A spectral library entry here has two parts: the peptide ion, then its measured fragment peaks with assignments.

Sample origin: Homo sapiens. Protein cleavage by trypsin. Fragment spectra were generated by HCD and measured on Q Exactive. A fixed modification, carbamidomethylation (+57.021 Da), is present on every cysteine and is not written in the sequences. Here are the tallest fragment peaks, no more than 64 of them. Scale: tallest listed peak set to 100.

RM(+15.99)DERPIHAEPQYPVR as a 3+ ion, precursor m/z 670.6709
110.071	4	imm H
129.102	6	?
136.075	3	imm Y
147.113	1	?
162.413	1	?
175.119	6	y1
201.123	1	?
354.213	2	y3-NH3
355.172	5	b3-CH4SO
381.212	1	?
419.170	3	b3
435.132	1	?
453.142	1	?
458.260	3	?
548.779	2	y9++
583.316	3	?
594.298	3	?
626.294	2	b10++
629.656	2	?
635.328	1	?
640.327	3	?
643.329	1	?
643.661	12	?
649.335	100	parent-CH4SO+++
650.986	1	?
652.272	2	?
661.328	1	?
664.665	2	parent-H2O+++
664.994	9	parent-NH3+++
731.896	2	y12++
738.850	1	b12++
759.412	8	y6
774.388	2	?
787.410	1	y13-H2O++
787.915	1	y13-H2O++ iso1
788.386	2	?
796.418	12	y13++
820.383	3	b13++
833.416	1	?
853.934	1	y14++
872.950	1	?
886.453	2	?
888.454	1	y7
895.454	2	y15-CH4SO++
916.953	6	?
927.446	1	y15++
943.977	2	?
959.493	2	y8
1306.685	2	y11
Probability: 0.99

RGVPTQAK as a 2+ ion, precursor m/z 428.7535
101.071	34	imm Q
110.071	10	?
115.087	5	?
129.066	8	?
129.102	100	y1-H2O
130.086	60	y1-NH3
136.075	4	?
147.112	79	y1
155.081	6	?
157.108	8	?
175.119	8	?
200.139	13	y2-H2O
201.123	5	y2-NH3
202.082	6	?
205.629	6	b4++
208.381	5	?
213.124	5	?
218.149	59	y2
233.150	9	?
242.155	7	?
247.147	33	b5-H2O++
255.660	18	?
256.150	8	b5++
272.172	7	?
284.160	6	?
285.203	18	a3
300.192	5	?
309.155	5	internal-PTQ-H2O
311.177	25	b6-H2O++
313.197	53	b3
320.182	5	b6++
327.166	5	internal-PTQ
328.197	8	y3-H2O
329.181	16	y3-NH3
346.208	5	y3
348.682	4	?
411.235	6	?
419.748	9	parent-H2O++
420.240	25	parent-NH3++
447.255	4	y4
467.272	15	?
483.302	14	a5
493.287	48	b5-H2O
510.315	6	?
511.297	64	b5
528.323	23	?
544.307	18	y5
567.334	7	?
570.371	5	?
594.337	4	?
595.329	12	?
597.280	4	?
611.360	42	a6
614.386	4	?
621.345	5	b6-H2O
622.327	8	b6-NH3
639.355	93	b6
665.373	13	?
682.398	82	a7
693.366	7	b7-NH3
700.397	6	y7
710.393	46	b7
727.421	7	?
728.403	19	?
Probability: 0.99

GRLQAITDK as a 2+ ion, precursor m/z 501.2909
101.107	2	imm K
110.071	4	?
115.087	4	?
120.081	5	?
129.102	63	y1-H2O
130.086	49	y1-NH3
136.076	2	?
147.113	73	y1
175.119	5	?
197.103	13	b2-NH3
209.092	4	?
214.130	7	b2
217.081	6	internal-TD
226.118	14	?
227.102	2	?
230.113	2	?
242.150	3	internal-LQ
244.129	13	y2-H2O
245.113	6	y2-NH3
249.660	3	?
255.145	3	b5-NH3++
262.139	50	y2
263.657	7	b5++
297.690	1	?
306.203	9	?
310.186	3	b3-NH3
313.186	3	internal-LQA
319.161	3	?
327.166	4	?
327.214	4	b3
345.176	6	y3-H2O
363.187	44	y3
370.724	8	b7++
427.277	4	a4
455.271	17	b4
471.291	3	?
476.272	7	y4
479.279	3	?
483.774	3	?
492.286	13	parent-H2O++
498.314	16	a5
509.282	9	b5-NH3
526.309	69	b5
547.308	8	y5
611.397	49	a6
622.367	2	b6-NH3
639.392	68	b6
658.340	3	y6-NH3
668.420	2	?
672.390	7	?
675.366	4	y6
694.431	2	?
696.406	15	?
712.444	23	a7
722.429	14	b7-H2O
740.440	34	b7
757.465	3	?
783.481	9	?
788.449	10	y7
811.441	4	?
837.458	6	b8-H2O
855.466	100	b8
872.493	8	?
873.478	18	?
Probability: 0.99

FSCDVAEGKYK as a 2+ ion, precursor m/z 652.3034
104.053	8	?
105.066	7	?
120.081	100	imm F
129.102	34	y1-H2O
130.086	11	y1-NH3
133.043	29	imm C(cam)
147.113	18	y1
158.100	11	?
162.091	11	?
185.056	5	?
186.124	15	internal-GK
201.123	8	?
203.121	60	?
207.113	45	a2
231.116	47	?
235.107	22	b2
248.070	12	internal-SC
272.087	5	?
276.065	29	internal-CD
310.176	22	y2
315.166	6	internal-EGK
334.139	5	?
344.200	11	?
347.137	6	?
363.096	20	internal-SCD
375.133	13	internal-CDV
377.127	20	b3-H2O
386.203	6	internal-AEGK
412.219	5	?
419.155	5	?
431.231	6	?
436.745	31	?
438.270	6	y3
461.271	6	?
462.165	6	internal-SCDV
480.261	16	?
495.291	35	y4
510.165	19	b4
526.740	5	y9-NH3++
535.252	26	y9++
536.802	8	?
549.266	8	?
578.768	21	y10++
581.240	6	?
589.365	7	?
606.324	6	y5-H2O
624.334	26	y5
648.334	4	?
677.361	4	y6-H2O
695.371	77	y6
698.295	6	?
704.393	6	?
726.376	13	?
763.364	6	?
775.429	6	?
794.439	44	y7
872.482	55	?
891.453	4	y8-H2O
909.465	56	y8
923.393	7	?
959.513	31	?
1069.495	49	y9
1072.597	26	?
1156.527	34	y10
Probability: 0.99

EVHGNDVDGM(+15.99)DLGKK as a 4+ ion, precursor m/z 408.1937
110.071	33	imm H
120.080	12	?
124.039	10	?
129.102	53	y1-H2O
130.086	21	y1-NH3
141.065	8	?
145.060	9	?
147.112	25	y1
171.149	21	?
173.055	10	?
175.118	11	?
183.112	8	?
185.092	12	?
186.123	24	?
187.107	14	?
199.144	10	?
201.123	26	a2
237.608	7	?
249.090	17	?
269.092	11	?
274.626	7	?
276.166	100	?
277.084	8	?
285.624	12	?
286.116	9	?
287.102	8	?
294.630	12	?
315.201	8	y3-NH3
317.631	9	b6-H2O++
320.089	11	internal-DGM(+15.99)
332.229	28	y3
335.650	28	?
344.655	7	?
348.165	23	b3-H2O
350.702	23	y7-CH4SO++
353.661	7	?
354.191	7	y6++
366.175	8	b3
375.674	30	?
382.701	28	y7++
391.192	29	?
399.211	13	?
405.187	7	b4-H2O
424.156	38	internal-HGND
431.209	10	y8-H2O++
435.117	7	internal-DGM(+15.99)D
440.214	29	y8++
445.312	24	y4
474.209	7	?
475.180	9	?
519.230	33	b5-H2O
538.261	33	y10-H2O++
560.339	33	y5
587.284	15	?
615.343	13	?
616.346	35	?
617.231	11	?
634.256	65	b6-H2O
643.375	7	y6-CH4SO
649.290	12	?
652.266	35	b6
667.301	13	?
677.287	29	?
715.414	11	?
Probability: 0.99

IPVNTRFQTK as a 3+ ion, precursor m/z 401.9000
101.071	8	imm Q
102.055	11	?
105.066	10	?
110.071	17	?
120.081	50	imm F
127.087	8	?
128.107	9	?
129.066	7	?
129.102	55	y1-H2O
130.086	18	y1-NH3
136.075	20	?
143.118	12	?
144.065	12	?
147.113	30	y1
157.097	7	?
158.092	9	?
169.133	80	?
173.128	23	?
175.119	54	?
183.149	9	a2
189.087	21	?
197.128	30	?
201.123	12	?
207.112	9	?
214.086	15	?
217.081	9	?
248.160	16	y2
262.139	9	?
272.135	9	?
302.179	24	?
358.178	11	?
364.204	52	y9+++
367.208	9	?
385.219	17	?
416.297	10	?
422.226	8	?
432.244	10	?
447.742	40	y7++
456.256	43	?
497.276	66	y8++
523.287	8	y4
536.797	8	y9-H2O++
537.294	9	y9-NH3++
539.354	15	?
545.802	100	y9++
547.270	14	?
555.323	12	?
569.339	30	?
587.351	14	?
603.352	35	?
646.339	9	?
647.323	7	?
673.395	8	?
703.360	55	?
748.369	8	?
761.388	8	?
766.380	11	?
780.439	15	y6
843.447	18	?
876.464	8	y7-H2O
877.451	19	y7-NH3
894.475	79	y7
962.501	7	?
993.546	41	y8
Probability: 0.99